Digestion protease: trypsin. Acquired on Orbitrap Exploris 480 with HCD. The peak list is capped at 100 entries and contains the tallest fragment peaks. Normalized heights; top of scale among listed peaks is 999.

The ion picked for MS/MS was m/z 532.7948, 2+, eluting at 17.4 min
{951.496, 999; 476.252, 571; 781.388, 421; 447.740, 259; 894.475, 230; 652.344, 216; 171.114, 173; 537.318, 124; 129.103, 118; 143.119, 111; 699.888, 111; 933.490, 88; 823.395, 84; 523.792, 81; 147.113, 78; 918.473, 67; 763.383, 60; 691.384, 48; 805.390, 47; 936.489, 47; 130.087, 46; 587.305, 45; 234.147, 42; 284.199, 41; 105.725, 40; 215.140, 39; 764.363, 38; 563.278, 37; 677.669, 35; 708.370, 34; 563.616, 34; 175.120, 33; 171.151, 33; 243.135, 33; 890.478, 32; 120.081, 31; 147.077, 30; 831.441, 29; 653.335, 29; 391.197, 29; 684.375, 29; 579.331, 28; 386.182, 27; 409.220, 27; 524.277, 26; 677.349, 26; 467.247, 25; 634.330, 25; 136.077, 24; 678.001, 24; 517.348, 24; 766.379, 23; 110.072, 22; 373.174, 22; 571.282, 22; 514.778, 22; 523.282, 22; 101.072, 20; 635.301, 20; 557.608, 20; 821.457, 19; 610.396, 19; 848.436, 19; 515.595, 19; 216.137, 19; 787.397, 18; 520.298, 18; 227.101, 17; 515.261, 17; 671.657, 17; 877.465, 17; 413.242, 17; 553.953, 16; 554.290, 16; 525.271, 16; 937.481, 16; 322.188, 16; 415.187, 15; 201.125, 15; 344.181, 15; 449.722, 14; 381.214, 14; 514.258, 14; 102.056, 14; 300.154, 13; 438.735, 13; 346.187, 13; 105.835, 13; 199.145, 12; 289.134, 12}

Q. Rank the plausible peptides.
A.
- IGLEDRFSK	high

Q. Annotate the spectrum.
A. 147.11 is y1, 234.15 is y2, 381.21 is y3, 537.32 is y4, 652.34 is y5, 781.39 is y6, 391.20 is y6^2, 894.48 is y7, 447.74 is y7^2, 951.50 is y8, 476.25 is y8^2, 171.11 is b2, 284.20 is b3, 413.24 is b4, 684.38 is b6, 831.44 is b7, 918.47 is b8, 129.10 is y1-18, 130.09 is y1-17, 216.14 is y2-18, 634.33 is y5-18, 763.38 is y6-18, 764.36 is y6-17, 438.74 is y7-18^2, 933.49 is y8-18, 467.25 is y8-18^2, 143.12 is a2, 890.48 is a8, 523.79 is parent-18^2, 524.28 is parent-17^2, 215.14 is internal LE-28, 243.14 is internal LE, 415.19 is internal GLED, 102.06 is immonium E, 120.08 is immonium F

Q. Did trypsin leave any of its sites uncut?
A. 1 altogether: after R6.

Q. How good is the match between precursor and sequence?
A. The calculated m/z comes out at 532.7904, for an error of +8.3 ppm.

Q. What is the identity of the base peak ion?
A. m/z 951.496 is identified as y8, representing the last 8 residues (GLEDRFSK), charge 1+.